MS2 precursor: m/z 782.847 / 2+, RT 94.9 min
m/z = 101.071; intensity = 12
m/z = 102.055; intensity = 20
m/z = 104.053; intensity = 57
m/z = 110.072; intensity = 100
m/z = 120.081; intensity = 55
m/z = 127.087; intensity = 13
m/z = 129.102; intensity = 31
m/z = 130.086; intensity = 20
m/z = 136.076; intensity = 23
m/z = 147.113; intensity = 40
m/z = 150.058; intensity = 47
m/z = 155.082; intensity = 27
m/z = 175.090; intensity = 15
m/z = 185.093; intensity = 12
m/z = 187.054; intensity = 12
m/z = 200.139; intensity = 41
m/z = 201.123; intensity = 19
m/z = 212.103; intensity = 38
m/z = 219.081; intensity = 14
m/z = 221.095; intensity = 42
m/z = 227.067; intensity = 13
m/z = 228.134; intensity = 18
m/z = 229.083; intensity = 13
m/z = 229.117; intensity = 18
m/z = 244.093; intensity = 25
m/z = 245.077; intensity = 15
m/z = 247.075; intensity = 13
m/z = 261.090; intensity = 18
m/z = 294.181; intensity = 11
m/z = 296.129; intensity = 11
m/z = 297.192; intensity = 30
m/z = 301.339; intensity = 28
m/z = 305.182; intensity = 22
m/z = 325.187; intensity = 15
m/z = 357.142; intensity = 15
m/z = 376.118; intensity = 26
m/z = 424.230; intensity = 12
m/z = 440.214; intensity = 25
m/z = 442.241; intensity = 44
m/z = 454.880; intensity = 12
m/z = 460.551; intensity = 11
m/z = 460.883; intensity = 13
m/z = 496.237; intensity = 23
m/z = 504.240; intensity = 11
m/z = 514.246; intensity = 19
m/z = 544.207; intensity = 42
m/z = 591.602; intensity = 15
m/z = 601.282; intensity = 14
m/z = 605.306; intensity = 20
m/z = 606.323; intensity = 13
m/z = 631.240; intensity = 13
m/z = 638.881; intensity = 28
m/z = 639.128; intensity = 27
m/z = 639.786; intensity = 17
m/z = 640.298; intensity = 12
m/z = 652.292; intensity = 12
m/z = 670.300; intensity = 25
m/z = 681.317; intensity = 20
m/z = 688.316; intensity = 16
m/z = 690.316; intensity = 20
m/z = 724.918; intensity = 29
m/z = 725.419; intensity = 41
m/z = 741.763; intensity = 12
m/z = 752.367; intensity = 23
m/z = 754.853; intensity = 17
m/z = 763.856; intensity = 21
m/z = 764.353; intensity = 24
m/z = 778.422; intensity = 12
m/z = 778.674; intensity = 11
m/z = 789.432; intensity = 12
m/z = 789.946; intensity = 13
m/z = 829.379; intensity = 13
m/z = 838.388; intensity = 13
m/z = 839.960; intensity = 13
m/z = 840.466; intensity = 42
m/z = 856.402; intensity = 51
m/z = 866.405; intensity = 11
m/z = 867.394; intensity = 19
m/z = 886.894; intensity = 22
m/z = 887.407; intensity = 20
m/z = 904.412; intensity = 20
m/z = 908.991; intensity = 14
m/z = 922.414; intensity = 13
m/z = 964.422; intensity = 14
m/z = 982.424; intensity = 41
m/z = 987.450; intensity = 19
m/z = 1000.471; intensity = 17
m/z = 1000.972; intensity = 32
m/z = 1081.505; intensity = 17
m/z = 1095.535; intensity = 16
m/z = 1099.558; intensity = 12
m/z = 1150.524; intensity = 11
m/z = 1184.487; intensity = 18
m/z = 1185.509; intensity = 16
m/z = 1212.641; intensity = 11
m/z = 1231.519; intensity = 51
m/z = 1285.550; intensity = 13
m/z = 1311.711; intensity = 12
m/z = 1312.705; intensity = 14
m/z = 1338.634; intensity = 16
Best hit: SPESLSSPAMEDLAM (almost certain, 99%)
Mods: none
Formula: C64H105N15O26S2
Intensity explained: 20%
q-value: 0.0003
Protein match: Microtubule-associated protein 1A (Map1a, Q9QYR6)
Location: 1310-1324
Measured neutral mass: 1563.679 Da
Residues whose order the peaks leave open: S1-P2, E3-L5, P8-A9, E11-D12
Peak labels: 102.055: imm E, 104.053: imm M, 150.058: y1, 185.093: b2, 221.095: y2, 296.129: b3-H2O, 496.237: b5-H2O, 514.246: b5, 601.282: b6, 670.300: b7-H2O, 688.316: b7, 838.388: b9-H2O, 856.402: b9, 964.422: y9, 987.450: b10, 1231.519: b12

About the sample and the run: Source species: Mus musculus. Sample conditions: strain: C57BL/10J; extract: SDS lysate, MED FASP LysC and trypsin digest. Digestion enzyme: trypsin. Instrument: Q Exactive HF (fragmentation by HCD).